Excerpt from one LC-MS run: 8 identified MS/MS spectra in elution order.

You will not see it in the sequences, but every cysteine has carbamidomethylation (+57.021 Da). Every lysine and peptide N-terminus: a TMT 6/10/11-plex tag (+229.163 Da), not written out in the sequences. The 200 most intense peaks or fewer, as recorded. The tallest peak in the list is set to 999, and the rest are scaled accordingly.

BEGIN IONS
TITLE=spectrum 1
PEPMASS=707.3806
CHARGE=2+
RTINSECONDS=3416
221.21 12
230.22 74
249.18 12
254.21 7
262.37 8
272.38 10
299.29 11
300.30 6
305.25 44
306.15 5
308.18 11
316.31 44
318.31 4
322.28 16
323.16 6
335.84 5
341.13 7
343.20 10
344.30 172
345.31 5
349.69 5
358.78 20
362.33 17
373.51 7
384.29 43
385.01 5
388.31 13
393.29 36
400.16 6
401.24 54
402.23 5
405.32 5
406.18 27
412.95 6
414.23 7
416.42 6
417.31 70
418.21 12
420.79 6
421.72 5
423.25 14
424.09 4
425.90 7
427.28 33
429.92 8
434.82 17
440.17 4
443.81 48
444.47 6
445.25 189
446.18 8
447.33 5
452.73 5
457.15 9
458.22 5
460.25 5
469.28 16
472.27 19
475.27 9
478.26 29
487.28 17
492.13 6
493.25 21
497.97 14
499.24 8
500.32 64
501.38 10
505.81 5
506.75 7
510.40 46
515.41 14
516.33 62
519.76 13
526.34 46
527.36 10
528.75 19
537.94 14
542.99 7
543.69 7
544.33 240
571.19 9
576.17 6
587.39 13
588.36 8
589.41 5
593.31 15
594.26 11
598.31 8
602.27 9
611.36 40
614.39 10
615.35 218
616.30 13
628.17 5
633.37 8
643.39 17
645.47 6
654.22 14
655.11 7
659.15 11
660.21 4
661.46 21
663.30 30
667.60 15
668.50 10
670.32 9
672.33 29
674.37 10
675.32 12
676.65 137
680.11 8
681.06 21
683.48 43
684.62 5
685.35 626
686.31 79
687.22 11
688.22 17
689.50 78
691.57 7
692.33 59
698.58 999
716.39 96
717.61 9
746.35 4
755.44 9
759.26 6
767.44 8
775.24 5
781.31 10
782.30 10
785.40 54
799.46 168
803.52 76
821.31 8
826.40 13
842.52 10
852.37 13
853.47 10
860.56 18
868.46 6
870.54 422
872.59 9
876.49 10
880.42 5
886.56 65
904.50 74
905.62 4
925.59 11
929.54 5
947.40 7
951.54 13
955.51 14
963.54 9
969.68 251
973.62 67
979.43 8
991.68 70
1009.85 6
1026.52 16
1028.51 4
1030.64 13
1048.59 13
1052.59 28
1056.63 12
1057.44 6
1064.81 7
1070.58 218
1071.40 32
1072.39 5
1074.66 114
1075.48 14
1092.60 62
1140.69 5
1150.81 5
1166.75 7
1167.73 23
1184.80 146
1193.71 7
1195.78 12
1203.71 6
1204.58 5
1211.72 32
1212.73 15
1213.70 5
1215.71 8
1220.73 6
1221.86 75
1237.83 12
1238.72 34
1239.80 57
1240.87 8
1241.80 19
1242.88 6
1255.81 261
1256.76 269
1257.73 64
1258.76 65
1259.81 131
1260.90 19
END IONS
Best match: NTVATSTSTFR
Est. probability: 0.99
Runners-up: none in contention
Annotation: 870.54: y8, 969.68: y9, 544.33: b3, 1070.58: y10, 615.35: b4, 445.25: b2, 344.30: b1, 799.46: y7, 1074.66: b9-18, 716.39: b5, 803.52: b6, 904.50: b7, 417.31: a2, 991.68: b8, 973.62: b8-18, 886.56: b7-18, 1092.60: b9, 516.33: a3, 1239.80: b10, 785.40: b6-18, 510.40: y4, 526.34: b3-18, 305.25: y2-17, 316.31: a1, 611.36: y5, 427.28: b2-18, 1071.40: y10+i, 1211.72: a10, 1052.59: y10-18, 406.18: y3-17, 493.25: y4-17, 1075.48: b9-18+i, 616.30: b4+i, 527.36: b3-18+i, 1240.87: b10+i, 446.18: b2+i, 905.62: b7+i

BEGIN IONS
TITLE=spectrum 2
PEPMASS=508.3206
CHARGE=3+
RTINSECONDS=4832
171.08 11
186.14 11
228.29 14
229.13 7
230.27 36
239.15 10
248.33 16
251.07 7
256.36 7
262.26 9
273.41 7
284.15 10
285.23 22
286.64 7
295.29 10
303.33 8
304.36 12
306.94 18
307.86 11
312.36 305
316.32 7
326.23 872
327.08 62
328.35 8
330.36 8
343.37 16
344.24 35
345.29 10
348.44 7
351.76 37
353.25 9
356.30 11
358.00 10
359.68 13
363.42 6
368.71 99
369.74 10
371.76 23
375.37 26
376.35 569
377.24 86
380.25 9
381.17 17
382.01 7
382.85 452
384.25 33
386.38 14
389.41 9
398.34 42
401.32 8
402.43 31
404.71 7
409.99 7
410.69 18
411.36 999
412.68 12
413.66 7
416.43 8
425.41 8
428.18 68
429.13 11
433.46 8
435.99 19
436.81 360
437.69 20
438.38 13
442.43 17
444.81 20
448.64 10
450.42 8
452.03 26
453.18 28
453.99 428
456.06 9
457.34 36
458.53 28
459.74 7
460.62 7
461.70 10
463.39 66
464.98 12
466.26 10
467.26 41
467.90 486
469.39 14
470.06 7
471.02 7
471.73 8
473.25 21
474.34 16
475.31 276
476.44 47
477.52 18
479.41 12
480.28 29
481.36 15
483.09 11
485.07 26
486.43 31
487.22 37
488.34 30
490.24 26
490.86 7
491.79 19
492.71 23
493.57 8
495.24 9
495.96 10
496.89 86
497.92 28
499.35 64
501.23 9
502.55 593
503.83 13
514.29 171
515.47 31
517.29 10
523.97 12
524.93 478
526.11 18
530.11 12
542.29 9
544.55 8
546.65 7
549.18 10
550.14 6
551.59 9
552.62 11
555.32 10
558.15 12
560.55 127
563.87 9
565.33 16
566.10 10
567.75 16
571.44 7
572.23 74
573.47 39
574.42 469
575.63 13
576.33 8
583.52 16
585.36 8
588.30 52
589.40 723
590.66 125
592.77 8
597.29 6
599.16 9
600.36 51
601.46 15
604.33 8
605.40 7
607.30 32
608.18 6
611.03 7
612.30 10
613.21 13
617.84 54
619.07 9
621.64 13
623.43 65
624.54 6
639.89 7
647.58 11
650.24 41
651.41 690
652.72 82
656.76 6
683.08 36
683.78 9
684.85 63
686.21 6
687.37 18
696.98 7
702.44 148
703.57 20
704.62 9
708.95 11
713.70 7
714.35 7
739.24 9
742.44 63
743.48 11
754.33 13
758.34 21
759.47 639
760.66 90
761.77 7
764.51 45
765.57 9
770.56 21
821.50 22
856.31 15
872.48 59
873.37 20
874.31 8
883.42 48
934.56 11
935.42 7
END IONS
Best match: NLGHIGINVK
Est. probability: 0.99
Runners-up: none in contention
Annotation: 411.36: b6(2+), 326.23: b4(2+), 589.40: y3, 651.41: b4, 759.47: y5, 502.55: precursor-18(3+), 376.35: y1, 467.90: b7(2+), 524.93: b8(2+), 574.42: b9(2+), 382.85: b5(2+), 436.81: y6(2+), 475.31: y2, 514.29: b3, 702.44: y4, 590.66: y9(2+), 760.66: y5+i, 377.24: y1+i, 872.48: y6, 476.44: y2+i, 764.51: b5, 344.24: b1, 515.47: b3+i, 821.50: b6, 703.57: y4+i, 873.37: y6+i, 765.57: b5+i

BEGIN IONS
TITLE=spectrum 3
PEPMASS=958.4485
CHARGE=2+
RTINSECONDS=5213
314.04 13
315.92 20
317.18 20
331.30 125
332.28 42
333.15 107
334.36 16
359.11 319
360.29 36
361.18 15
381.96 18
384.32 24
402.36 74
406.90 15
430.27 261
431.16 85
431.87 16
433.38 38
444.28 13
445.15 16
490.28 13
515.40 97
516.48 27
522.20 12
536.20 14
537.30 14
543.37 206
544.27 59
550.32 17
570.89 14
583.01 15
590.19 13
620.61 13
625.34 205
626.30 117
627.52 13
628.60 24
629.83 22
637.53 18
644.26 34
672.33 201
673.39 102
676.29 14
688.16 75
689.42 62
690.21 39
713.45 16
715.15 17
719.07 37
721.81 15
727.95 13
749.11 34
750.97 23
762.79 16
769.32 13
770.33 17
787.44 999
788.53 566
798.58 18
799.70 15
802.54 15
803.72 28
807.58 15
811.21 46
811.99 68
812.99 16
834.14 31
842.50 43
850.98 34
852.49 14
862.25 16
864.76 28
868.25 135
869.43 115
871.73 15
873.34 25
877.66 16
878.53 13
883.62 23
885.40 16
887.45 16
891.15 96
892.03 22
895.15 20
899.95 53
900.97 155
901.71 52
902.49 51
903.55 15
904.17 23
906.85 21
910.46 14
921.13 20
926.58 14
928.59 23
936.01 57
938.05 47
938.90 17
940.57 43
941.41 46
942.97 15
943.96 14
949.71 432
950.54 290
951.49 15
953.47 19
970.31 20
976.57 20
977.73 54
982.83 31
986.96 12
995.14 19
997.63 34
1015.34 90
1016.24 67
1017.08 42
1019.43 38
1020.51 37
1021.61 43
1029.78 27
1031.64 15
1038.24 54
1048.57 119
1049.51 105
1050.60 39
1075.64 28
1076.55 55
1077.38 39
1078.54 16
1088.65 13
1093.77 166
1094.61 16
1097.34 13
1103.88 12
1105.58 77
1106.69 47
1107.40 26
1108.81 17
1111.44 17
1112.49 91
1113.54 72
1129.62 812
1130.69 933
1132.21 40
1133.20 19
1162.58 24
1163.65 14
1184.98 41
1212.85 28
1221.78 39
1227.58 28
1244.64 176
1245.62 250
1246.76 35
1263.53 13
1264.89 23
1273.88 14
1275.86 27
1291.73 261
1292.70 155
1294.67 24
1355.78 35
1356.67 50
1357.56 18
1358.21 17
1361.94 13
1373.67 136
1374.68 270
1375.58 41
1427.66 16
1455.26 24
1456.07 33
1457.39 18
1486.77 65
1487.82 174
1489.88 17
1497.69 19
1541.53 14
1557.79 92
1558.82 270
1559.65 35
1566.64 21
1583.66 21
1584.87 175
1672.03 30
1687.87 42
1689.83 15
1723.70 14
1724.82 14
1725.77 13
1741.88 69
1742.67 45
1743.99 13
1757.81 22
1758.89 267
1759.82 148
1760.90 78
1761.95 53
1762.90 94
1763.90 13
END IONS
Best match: EAIEDNFGGEYESAR
Est. probability: 0.99
Runners-up: none in contention
Annotation: 787.44: b5, 1129.62: y10, 788.53: b5+i, 949.71: precursor-18(2+), 359.11: b1, 430.27: b2, 1291.73: b10, 543.37: b3, 625.34: y5, 672.33: b4, 1244.64: y11, 1292.70: b10+i, 1373.67: y12, 868.25: y8, 331.30: a1, 1048.57: b7, 333.15: y3, 673.39: b4+i, 515.40: a3, 1557.79: y14, 1112.49: y10-17, 1015.34: y9, 431.16: b2+i, 1105.58: b8, 402.36: a2, 1113.54: y10-17+i, 1741.88: b14, 1016.24: y9+i, 1486.77: y13, 544.27: b3+i, 1106.69: b8+i, 360.29: b1+i, 1227.58: y11-17, 1162.58: b9, 1583.66: b12, 1566.64: b12-17, 1163.65: b9+i

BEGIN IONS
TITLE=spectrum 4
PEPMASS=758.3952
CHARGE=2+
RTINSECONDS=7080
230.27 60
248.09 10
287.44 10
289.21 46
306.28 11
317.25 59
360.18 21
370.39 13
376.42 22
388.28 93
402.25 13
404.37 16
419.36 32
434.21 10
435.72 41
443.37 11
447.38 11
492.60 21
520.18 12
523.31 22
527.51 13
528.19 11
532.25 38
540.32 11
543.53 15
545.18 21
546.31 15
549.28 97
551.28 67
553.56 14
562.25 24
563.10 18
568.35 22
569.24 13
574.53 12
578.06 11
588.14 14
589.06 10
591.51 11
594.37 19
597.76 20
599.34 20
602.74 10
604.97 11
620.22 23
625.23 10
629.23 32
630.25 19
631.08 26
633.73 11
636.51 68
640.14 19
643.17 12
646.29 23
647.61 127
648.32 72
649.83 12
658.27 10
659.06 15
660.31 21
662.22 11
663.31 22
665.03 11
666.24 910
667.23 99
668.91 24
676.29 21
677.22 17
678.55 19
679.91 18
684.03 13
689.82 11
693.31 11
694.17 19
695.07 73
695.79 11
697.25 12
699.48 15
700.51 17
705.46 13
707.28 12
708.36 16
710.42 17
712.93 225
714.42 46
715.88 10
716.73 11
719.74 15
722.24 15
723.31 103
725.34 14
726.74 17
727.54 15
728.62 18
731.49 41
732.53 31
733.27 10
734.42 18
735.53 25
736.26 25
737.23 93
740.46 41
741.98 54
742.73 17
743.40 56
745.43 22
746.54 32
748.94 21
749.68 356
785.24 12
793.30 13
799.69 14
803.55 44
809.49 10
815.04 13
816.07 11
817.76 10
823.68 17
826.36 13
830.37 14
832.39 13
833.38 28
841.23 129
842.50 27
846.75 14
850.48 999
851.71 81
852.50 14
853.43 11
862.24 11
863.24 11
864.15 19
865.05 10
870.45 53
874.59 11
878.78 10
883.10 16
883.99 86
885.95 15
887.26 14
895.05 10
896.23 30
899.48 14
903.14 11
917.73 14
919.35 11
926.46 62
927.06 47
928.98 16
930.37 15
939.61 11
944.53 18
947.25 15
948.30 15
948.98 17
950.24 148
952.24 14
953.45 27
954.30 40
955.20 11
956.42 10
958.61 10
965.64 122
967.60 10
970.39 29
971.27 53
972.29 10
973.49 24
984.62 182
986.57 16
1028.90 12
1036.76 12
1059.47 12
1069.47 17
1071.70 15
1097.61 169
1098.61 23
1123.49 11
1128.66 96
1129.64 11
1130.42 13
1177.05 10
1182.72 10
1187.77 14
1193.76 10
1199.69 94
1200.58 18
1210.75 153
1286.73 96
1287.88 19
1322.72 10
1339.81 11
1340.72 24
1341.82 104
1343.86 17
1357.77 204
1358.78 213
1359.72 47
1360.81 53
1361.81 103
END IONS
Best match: SAYDGFNLIMR
Est. probability: 0.99
Runners-up: none in contention
Annotation: 850.48: y7, 666.24: b4, 749.68: precursor-18(2+), 984.62: b7, 1097.61: b8, 1210.75: b9, 965.64: y8, 1341.82: b10, 723.31: b5, 667.23: b4+i, 1128.66: y9, 1199.69: y10, 388.28: b2, 648.32: b4-18, 551.28: b3, 317.25: b1, 870.45: b6, 532.25: y4, 419.36: y3, 842.50: a6, 1098.61: b8+i, 523.31: a3, 1200.58: y10+i, 1129.64: y9+i

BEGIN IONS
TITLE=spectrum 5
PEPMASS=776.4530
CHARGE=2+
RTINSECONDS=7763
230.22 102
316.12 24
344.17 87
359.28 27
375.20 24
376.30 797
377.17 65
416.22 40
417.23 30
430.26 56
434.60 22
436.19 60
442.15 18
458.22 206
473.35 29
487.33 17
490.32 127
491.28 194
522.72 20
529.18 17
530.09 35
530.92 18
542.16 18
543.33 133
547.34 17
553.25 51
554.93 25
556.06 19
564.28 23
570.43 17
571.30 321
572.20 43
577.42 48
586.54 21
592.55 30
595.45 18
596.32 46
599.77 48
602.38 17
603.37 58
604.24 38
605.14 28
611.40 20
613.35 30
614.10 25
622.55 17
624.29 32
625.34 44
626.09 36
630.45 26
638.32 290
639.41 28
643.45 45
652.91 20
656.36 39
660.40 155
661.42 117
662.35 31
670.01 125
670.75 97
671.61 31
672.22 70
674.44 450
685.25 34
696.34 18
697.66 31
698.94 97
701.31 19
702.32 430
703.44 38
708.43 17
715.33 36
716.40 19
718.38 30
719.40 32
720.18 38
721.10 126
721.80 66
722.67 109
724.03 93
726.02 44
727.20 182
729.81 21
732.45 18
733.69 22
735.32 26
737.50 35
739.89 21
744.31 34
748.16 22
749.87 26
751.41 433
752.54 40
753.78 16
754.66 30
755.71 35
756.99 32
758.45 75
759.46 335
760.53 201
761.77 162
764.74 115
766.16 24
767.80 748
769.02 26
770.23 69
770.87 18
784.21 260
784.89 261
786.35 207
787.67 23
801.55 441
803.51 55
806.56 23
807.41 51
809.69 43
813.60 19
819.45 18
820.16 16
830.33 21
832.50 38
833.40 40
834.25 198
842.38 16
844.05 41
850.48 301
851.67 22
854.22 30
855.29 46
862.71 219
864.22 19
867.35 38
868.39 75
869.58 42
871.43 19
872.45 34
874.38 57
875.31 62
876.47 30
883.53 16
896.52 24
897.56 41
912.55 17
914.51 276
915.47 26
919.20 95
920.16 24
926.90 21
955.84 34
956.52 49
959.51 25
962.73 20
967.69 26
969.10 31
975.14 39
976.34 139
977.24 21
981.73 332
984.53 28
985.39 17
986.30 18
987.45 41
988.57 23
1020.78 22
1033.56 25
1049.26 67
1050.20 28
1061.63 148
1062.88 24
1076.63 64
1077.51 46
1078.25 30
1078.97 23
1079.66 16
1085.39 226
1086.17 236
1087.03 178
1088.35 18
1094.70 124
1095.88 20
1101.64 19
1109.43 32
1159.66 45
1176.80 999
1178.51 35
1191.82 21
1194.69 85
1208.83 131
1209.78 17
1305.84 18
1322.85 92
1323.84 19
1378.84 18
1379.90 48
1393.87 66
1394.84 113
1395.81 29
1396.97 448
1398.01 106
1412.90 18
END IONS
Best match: NNLMVLFDK
Est. probability: 0.99
Runners-up: none in contention
Annotation: 1176.80: b8, 376.30: y1, 767.80: precursor-18(2+), 801.55: b5, 751.41: y4, 702.32: b4, 981.73: y6, 571.30: b3, 850.48: y5, 638.32: y3, 914.51: b6, 458.22: b2, 491.28: y2, 1061.63: b7, 543.33: a3, 1094.70: y7, 344.17: b1, 377.17: y1+i, 1076.63: y7-18, 430.26: a2, 553.25: b3-18, 1159.66: b8-17, 572.20: b3+i, 897.56: b6-17, 752.54: y4+i, 703.44: b4+i, 832.50: y5-18, 639.41: y3+i, 915.47: b6+i, 896.52: b6-18, 316.12: a1, 851.67: y5+i, 1095.88: y7+i

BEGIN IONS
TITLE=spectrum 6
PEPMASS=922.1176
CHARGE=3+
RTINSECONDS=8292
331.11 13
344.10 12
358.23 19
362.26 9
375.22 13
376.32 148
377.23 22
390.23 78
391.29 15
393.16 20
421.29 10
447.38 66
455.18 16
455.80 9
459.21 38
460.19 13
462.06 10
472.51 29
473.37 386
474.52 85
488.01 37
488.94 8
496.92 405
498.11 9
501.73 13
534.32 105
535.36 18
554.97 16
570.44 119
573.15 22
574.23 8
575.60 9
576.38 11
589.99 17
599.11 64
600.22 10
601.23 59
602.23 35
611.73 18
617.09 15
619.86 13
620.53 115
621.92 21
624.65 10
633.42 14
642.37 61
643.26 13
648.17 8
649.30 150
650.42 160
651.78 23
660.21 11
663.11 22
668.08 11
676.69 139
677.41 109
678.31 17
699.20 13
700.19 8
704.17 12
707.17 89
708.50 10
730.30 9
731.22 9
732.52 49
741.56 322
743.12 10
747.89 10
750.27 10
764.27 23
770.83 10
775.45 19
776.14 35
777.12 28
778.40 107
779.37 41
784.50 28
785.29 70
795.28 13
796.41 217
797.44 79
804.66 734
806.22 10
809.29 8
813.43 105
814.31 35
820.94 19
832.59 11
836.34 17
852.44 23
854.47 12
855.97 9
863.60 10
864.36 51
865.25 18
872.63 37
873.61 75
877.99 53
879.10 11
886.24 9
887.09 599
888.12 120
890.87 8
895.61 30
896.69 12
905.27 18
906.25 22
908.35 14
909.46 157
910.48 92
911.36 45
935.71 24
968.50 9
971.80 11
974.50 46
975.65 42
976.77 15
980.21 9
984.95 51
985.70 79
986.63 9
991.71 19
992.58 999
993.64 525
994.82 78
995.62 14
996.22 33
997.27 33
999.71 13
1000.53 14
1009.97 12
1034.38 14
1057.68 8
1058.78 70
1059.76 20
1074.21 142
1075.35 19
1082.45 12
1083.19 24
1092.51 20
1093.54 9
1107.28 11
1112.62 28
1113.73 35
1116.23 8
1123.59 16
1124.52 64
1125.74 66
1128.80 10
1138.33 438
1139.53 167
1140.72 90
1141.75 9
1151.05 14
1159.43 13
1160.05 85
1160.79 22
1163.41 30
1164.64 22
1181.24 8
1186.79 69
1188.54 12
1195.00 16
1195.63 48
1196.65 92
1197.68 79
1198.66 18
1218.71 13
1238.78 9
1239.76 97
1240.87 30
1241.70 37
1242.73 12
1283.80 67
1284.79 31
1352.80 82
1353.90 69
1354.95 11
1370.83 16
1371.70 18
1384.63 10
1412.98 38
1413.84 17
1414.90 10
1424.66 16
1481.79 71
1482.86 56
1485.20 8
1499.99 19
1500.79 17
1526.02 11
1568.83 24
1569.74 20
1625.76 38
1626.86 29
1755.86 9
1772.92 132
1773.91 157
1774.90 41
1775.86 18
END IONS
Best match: CPYGAMSQDIESGFPVFDSAK
Est. probability: 0.99
Runners-up: none in contention
Annotation: 992.58: y7, 804.66: b13-18(2+), 887.09: b14(2+), 993.64: y7+i, 496.92: y7(2+), 741.56: b11(2+), 796.41: y5, 650.42: b3, 1773.91: b14+i, 909.46: b6, 649.30: y4, 376.32: y1, 676.69: b10(2+), 1772.92: b14, 570.44: y8(2+), 620.53: b9(2+), 778.40: b5, 534.32: y3, 813.43: b13(2+), 1196.65: y9, 910.48: b6+i, 707.17: y11(2+), 1197.68: y9+i, 797.44: y5+i, 390.23: b1, 1481.79: b11, 1283.80: y10, 447.38: y2, 1124.52: b8, 642.37: y10(2+), 1482.86: b11+i, 779.37: b5+i, 1625.76: b13, 459.21: a2, 1284.79: y10+i, 895.61: y6, 1626.86: b13+i, 1568.83: b12, 377.23: y1+i, 1569.74: b12+i, 535.36: y3+i, 391.29: b1+i, 896.69: y6+i

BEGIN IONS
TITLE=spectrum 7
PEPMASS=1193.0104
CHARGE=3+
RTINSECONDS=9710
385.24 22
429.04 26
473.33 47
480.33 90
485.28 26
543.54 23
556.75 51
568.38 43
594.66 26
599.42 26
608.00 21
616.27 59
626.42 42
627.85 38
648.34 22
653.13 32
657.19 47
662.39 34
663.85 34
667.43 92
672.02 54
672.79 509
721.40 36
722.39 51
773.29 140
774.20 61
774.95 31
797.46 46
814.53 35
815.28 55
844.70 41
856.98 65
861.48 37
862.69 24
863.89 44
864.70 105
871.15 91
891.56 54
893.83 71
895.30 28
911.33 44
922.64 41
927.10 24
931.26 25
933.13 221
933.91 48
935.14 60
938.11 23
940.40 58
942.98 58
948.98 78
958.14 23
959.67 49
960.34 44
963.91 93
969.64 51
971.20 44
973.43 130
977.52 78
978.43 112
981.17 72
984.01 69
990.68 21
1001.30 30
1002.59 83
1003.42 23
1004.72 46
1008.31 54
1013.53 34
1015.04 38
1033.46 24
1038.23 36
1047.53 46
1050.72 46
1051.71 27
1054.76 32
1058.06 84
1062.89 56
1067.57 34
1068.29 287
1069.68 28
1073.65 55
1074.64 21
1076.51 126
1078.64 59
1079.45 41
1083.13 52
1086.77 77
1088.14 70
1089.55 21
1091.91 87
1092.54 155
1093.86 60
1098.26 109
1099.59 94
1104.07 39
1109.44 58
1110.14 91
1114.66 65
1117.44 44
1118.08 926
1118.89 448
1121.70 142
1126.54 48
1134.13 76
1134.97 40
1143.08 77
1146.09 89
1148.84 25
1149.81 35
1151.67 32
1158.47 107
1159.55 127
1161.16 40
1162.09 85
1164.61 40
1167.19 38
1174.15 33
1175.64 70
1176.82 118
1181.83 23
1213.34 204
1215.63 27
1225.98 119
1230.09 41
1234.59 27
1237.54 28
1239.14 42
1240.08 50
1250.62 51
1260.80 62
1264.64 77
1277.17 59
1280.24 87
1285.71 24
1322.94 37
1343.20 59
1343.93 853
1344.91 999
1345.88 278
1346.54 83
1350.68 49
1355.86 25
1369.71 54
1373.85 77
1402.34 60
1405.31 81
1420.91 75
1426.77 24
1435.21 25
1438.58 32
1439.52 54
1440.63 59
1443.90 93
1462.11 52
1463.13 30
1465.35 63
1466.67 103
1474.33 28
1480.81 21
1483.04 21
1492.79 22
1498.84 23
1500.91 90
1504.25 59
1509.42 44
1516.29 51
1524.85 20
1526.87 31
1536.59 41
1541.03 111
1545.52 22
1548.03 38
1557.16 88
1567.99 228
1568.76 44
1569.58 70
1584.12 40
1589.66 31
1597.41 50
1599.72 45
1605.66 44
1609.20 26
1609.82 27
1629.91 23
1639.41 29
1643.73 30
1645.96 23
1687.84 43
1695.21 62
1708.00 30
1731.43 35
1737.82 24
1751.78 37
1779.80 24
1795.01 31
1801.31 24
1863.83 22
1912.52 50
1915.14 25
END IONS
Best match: VILAM[+15.9949]PQCPLAQPAGASALVPPTIAPPSVVPLR
Est. probability: 0.90
Runners-up: none in contention
Annotation: 1118.08: b20(2+), 1343.93: y13, 672.79: y13(2+), 1068.29: b19(2+), 1567.99: b12, 864.70: y8, 1162.09: y24(2+), 1002.59: b18-18(2+), 1149.81: y11

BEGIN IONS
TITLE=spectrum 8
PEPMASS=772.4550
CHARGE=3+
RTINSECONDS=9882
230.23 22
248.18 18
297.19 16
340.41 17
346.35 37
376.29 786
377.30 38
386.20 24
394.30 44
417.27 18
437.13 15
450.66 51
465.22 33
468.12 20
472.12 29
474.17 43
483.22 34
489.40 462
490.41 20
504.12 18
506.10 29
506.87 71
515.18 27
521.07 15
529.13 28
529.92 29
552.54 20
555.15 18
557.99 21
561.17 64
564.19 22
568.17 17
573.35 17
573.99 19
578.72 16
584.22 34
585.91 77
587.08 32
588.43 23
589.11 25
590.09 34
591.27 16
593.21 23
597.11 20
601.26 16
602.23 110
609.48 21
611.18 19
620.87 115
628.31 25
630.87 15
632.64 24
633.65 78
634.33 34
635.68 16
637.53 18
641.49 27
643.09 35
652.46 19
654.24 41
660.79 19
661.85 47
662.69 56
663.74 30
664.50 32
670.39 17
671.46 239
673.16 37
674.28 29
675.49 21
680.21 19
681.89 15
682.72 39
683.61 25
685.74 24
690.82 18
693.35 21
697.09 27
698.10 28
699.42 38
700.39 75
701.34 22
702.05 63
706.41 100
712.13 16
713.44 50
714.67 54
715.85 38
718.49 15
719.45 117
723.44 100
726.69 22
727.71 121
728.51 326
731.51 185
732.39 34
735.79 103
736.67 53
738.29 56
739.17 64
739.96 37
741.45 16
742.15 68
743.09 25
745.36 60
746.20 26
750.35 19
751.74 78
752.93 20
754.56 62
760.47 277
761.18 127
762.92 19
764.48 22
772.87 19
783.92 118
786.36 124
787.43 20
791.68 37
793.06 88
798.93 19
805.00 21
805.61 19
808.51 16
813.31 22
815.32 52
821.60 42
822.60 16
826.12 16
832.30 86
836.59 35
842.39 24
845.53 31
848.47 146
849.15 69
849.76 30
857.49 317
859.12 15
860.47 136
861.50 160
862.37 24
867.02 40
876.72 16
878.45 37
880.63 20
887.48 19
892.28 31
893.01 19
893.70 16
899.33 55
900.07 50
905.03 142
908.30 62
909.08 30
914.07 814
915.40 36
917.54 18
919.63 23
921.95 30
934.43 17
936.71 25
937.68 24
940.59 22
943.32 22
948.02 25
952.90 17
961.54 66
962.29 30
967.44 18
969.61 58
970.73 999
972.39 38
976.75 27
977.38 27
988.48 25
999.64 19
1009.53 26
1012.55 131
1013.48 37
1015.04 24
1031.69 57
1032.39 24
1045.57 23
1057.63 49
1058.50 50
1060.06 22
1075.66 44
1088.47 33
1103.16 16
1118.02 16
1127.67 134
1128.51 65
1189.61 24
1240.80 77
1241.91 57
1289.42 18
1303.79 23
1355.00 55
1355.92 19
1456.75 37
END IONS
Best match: GVELSALLDLNTEELIK
Est. probability: 0.99
Runners-up: none in contention
Annotation: 970.73: b16(2+), 914.07: b15(2+), 376.29: y1, 489.40: y2, 728.51: b12(2+), 857.49: b14(2+), 731.51: y4, 848.47: b14-18(2+), 905.03: b15-18(2+), 860.47: y5, 1127.67: b9, 1012.55: b8, 786.36: b6, 783.92: b13-18(2+), 719.45: b12-18(2+), 620.87: b10(2+), 602.23: y3, 793.06: b13(2+), 1240.80: b10, 1128.51: b9+i, 1241.91: b10+i, 713.44: y4-18, 1057.63: y7-18, 1075.66: y7, 377.30: y1+i, 1013.48: b8+i, 732.39: y4+i, 515.18: b3, 628.31: b4, 386.20: b2, 1303.79: y9, 490.41: y2+i, 787.43: b6+i

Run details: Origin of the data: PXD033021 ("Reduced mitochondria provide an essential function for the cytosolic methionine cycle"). Sample source (organism): Paratrimastix pyriformis. The proteins were cleaved with trypsin. Recorded with CID fragmentation (instrument: Orbitrap Fusion). Fragment tolerance: 0.5 m/z.